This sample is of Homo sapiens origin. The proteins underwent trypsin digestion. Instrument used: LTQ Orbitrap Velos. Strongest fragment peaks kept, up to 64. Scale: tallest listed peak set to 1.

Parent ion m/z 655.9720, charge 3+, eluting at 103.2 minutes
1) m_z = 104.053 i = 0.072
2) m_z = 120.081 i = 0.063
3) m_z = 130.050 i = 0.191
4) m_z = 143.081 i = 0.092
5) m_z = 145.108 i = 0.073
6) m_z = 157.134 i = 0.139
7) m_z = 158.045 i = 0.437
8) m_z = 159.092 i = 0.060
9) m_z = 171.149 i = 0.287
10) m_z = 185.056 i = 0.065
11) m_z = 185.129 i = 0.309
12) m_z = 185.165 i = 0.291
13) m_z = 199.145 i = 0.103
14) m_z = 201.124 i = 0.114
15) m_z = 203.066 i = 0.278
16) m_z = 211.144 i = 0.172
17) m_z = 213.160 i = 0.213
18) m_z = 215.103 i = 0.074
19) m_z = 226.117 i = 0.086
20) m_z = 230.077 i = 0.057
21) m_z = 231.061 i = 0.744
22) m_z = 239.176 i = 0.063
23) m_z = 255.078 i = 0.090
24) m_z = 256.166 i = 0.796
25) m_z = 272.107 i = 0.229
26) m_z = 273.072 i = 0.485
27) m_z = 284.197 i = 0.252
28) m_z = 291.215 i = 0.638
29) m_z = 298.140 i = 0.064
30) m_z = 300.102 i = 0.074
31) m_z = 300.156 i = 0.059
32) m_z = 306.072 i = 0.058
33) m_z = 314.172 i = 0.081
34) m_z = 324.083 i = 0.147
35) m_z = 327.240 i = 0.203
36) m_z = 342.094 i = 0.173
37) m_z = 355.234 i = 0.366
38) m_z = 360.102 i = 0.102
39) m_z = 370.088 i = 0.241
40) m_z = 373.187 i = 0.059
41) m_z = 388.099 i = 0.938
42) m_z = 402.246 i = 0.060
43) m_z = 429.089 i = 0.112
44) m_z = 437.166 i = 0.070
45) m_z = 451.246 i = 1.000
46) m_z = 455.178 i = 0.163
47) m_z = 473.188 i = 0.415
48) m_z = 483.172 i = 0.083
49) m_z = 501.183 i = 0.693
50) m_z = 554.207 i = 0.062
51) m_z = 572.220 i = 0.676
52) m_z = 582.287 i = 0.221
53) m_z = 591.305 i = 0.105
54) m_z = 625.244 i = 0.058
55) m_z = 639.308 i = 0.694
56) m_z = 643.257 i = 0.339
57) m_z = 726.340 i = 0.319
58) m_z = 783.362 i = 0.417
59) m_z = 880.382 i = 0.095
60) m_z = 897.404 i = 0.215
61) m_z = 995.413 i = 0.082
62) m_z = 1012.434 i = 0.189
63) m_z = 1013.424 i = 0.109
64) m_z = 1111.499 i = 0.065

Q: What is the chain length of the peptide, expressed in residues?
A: Number of residues: 17.

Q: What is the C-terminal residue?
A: Lysine, K.

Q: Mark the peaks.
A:
m/z 291.215: y1 +K[iTRAQ4plex]
m/z 451.246: y2 +C[Carbamidomethyl]
m/z 582.287: y3 +M
m/z 639.308: y4 +G
m/z 726.340: y5 +S
m/z 783.362: y6 +G
m/z 897.404: y7 +N
m/z 1012.434: y8 +D
m/z 1111.499: y9 +V
m/z 158.045: b1 +[Acetyl]-D
m/z 273.072: b2 +D
m/z 388.099: b3 +D
m/z 501.183: b4 +I
m/z 572.220: b5 +A
m/z 643.257: b6 +A
m/z 880.382: y7-NH3
m/z 995.413: y8-NH3
m/z 370.088: b3-H2O
m/z 483.172: b4-H2O
m/z 554.207: b5-H2O
m/z 625.244: b6-H2O
m/z 130.050: a1
m/z 360.102: a3
m/z 473.188: a4
m/z 143.081: internal-AA
m/z 157.134: internal-IA-CO
m/z 171.149: internal-VV-CO
m/z 185.129: internal-IA
m/z 185.165: internal-LV-CO
m/z 199.145: internal-VV
m/z 203.066: internal-DD-CO
m/z 213.160: internal-LV
m/z 215.103: internal-VD
m/z 230.077: internal-DN
m/z 231.061: internal-DD
m/z 256.166: internal-IAA
m/z 284.197: internal-ALV
m/z 300.156: internal-DIA
m/z 314.172: internal-VVD
m/z 355.234: internal-AALV
m/z 104.053: imm(M)
m/z 145.108: intact tag

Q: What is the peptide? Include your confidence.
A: {"[Acetyl]-DDDIAALVVDNGSGMC[Carbamidomethyl]K[iTRAQ4plex]": "high, 99%"}

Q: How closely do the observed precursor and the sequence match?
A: Compared with the calculated m/z (655.9720), the error amounts to 0.0 ppm.

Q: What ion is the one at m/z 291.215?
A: The ion y1 gives the peak at m/z 291.215; it corresponds to the last residue (K), charge 1+.

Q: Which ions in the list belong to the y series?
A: y1, y2, y3, y4, y5, y6, y7, y8 and y9.